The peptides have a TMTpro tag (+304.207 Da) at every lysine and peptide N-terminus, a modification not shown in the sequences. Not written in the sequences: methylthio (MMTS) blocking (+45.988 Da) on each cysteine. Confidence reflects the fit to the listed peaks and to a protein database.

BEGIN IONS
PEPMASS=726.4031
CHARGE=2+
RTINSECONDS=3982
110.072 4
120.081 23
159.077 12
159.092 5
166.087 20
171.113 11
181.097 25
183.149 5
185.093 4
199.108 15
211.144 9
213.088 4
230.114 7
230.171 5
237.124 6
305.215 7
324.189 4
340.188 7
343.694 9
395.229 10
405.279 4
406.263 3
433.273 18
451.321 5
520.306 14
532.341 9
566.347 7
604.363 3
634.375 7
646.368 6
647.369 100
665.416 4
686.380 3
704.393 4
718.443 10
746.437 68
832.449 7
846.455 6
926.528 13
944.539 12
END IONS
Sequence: QVDVPTLTGAF [99%]
Modified residues: only the fixed ones | Molecular formula: C60[13C]7H107N13[15N]2O20 | Precursor mass error: -5.2 ppm | Matched intensity: 72% | Bond coverage: 7 of 10 | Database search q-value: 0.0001 | Species: Homo sapiens | Precursor neutral mass: 1450.792 Da | Cleavage: one end was not made by the enzyme | Stretches of unproven order: P5-T6, L7-G9
Marked peaks: 647.37 b3 | 746.44 b4 | 181.10 internal PT-H2O | 120.08 Imm-F | 166.09 y1 | 433.27 b1 | 199.11 internal PT | 926.53 b6-H2O | 944.54 b6 | 159.08 internal TG | 171.11 internal PT-CO | 718.44 a4 | 532.34 b2 | 305.22 cleaved tag | 230.11 internal TGA | 237.12 y2 | 405.28 a1

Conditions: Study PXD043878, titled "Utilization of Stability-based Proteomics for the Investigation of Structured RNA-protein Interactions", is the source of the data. The sample analysed here came from Homo sapiens. Digestion: trypsin. Instrument: Orbitrap Exploris 480; fragmentation: HCD.